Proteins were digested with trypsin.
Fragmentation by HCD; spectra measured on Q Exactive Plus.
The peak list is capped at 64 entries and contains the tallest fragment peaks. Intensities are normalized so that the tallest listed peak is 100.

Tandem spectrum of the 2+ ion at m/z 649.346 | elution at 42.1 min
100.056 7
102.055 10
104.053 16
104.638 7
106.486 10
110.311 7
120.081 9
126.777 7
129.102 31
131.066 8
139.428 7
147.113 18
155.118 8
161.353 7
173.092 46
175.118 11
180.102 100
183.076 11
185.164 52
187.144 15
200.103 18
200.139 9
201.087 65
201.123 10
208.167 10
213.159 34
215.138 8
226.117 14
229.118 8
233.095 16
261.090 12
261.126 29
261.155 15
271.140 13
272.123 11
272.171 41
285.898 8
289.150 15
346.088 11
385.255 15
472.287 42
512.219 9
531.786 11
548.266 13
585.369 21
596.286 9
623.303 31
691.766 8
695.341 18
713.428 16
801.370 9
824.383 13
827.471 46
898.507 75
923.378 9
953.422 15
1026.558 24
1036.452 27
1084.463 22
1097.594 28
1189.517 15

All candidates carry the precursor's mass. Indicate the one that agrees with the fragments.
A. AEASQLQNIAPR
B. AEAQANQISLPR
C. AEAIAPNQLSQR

Option B: AEAQANQISLPR.

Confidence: confident
Fragment annotation: y1 (175.118), y2 (272.171), y3 (385.255), y4 (472.287), y5 (585.369), y6 (713.428), y7 (827.471), y8 (898.507), y9 (1026.558), y10 (1097.594), b2 (201.087), b3 (272.123), b2-H2O (183.076), a2 (173.092), int AQA (271.140), imm(E) (102.055)